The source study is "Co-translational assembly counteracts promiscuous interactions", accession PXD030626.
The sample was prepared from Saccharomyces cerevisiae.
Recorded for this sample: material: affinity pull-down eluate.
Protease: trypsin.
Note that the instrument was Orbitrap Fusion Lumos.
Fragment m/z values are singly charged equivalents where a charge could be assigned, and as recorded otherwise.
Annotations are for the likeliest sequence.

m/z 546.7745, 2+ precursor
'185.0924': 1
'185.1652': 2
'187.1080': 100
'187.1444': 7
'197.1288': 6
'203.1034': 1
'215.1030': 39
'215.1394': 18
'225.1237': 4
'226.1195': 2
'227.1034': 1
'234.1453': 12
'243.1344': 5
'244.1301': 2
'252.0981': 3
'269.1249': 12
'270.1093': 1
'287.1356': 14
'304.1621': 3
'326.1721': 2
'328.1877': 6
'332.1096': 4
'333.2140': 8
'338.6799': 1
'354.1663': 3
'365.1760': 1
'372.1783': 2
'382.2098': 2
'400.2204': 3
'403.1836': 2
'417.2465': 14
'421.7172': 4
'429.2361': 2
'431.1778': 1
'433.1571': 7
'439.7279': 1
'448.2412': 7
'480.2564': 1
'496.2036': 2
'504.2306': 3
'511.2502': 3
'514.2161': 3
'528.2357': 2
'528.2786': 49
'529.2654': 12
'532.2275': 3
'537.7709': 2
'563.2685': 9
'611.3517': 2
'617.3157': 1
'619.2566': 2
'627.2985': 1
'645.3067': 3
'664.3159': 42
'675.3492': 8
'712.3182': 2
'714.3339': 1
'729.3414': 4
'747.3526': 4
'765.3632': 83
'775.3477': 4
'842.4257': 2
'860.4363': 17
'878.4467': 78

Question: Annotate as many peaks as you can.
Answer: {"185.09": "int(TT-H2O)", "187.11": "a2", "187.14": "int(LT-CO)", "197.13": "int(LT-H2O)", "203.10": "int(TT)", "215.10": "b2", "215.14": "int(LT)", "234.15": "y2", "328.19": "b3", "332.11": "int(TDD)", "333.21": "y3", "429.24": "b4", "431.18": "int(TDDV)", "433.16": "int(TTDD)", "439.73": "y8++", "448.24": "y4", "480.26": "y9-H2O++", "537.77": "precursor-H2O++", "563.27": "y5", "617.32": "a6", "627.30": "b6-H2O", "645.31": "b6", "664.32": "y6", "747.35": "y7-H2O", "765.36": "y7", "860.44": "y8-H2O", "878.45": "y8"}

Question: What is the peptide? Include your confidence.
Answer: DVLTTDDVSK
Estimated probability: 99%
Other contenders: nothing close

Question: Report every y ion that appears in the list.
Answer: y2, y3, y4, y5, y6, y7 and y8.

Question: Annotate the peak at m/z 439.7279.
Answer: The ion y8++ accounts for m/z 439.7279: the last 8 residues (LTTDDVSK), charge 2+.